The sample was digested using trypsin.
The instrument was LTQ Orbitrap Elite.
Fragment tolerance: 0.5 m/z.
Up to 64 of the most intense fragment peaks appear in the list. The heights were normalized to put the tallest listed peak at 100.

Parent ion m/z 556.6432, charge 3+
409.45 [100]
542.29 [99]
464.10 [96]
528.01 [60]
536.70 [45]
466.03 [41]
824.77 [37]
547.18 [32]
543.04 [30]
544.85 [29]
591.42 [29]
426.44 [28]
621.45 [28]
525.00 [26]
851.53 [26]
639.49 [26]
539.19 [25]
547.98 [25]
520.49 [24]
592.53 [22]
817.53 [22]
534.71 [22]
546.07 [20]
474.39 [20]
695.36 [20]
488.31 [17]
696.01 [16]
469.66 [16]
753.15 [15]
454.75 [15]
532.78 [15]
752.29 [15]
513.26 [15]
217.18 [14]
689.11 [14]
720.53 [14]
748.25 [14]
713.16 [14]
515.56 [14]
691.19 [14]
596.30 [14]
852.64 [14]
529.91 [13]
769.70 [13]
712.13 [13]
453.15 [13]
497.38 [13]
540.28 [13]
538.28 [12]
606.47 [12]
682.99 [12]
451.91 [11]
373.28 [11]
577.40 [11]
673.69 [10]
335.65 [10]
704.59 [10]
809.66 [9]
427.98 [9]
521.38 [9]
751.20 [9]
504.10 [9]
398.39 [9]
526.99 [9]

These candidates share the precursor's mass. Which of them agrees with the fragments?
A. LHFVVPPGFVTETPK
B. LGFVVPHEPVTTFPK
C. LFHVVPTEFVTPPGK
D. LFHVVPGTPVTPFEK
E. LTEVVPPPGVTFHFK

The answer is D, LFHVVPGTPVTPFEK. b and y ions matched: 8 for A, 5 for B, 7 for C, 14 for D and 3 for E.

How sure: secure, 99%
Peak assignments: 398.39 -> b3, 409.45 -> y7(2+), 426.44 -> b8(2+), 466.03 -> b9-H2O(2+), 488.31 -> y9(2+), 497.38 -> b4, 520.49 -> y4, 521.38 -> y4+i, 528.01 -> y10-H2O(2+), 536.70 -> y10(2+), 596.30 -> b5, 621.45 -> y5, 704.59 -> y13(2+), 720.53 -> y6, 817.53 -> y7, 851.53 -> b8, 852.64 -> b8+i